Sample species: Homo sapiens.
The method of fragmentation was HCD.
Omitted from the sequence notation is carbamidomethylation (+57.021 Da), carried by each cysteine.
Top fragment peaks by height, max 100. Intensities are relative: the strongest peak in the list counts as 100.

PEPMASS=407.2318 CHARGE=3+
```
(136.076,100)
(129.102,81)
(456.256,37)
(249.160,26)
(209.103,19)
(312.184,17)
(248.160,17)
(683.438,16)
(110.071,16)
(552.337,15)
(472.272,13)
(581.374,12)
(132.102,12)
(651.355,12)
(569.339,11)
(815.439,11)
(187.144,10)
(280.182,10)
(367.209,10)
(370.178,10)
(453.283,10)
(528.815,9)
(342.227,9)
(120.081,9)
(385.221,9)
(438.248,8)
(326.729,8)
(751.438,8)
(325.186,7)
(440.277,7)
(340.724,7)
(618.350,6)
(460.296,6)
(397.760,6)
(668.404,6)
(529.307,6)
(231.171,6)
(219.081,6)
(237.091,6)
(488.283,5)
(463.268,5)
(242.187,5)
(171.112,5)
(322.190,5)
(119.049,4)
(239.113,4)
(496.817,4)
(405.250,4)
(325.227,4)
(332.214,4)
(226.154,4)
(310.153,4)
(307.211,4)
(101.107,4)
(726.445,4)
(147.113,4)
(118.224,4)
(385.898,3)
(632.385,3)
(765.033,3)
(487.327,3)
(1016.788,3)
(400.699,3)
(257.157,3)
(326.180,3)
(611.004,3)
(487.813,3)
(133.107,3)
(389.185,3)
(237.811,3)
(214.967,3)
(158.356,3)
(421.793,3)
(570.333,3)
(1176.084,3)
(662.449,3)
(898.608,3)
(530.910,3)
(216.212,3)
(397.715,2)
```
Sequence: YLKM[+15.9949]VIAHTK (prob. 99%)
Elemental formula: C56H94N14O14S
Error: -4.8 ppm
Share of listed intensity explained: 60%
Bonds covered: 9 of 9
Protein: Beta-glucuronidase (GUSB, P08236)
Species: Homo sapiens
Neutral mass: 1218.674 Da
Peak labels:
| m/z | ion |
|---|---|
| 147.113 | y1 |
| 248.160 | y2 |
| 385.221 | y3 |
| 456.256 | y4 |
| 569.339 | y5 |
| 668.404 | y6 |
| 815.439 | y7 |
| 472.272 | y8++ |
| 528.815 | y9++ |
| 405.250 | b3 |
| 651.355 | b5 |
| 326.180 | b5++ |
| 129.102 | y1-H2O |
| 367.209 | y3-H2O |
| 438.248 | y4-H2O |
| 440.277 | y8-CH4SO++ |
| 463.268 | y8-H2O++ |
| 496.817 | y9-CH4SO++ |
| 488.283 | b4-CH4SO |
| 249.160 | a2 |
| 385.898 | p-CH4SO+++ |
| 209.103 | internal AH |
| 239.113 | internal HT |
| 242.187 | internal LK |
| 310.153 | internal AHT |
| 322.190 | internal IAH |
| 101.107 | K immonium |
| 110.071 | H immonium |
| 136.076 | Y immonium |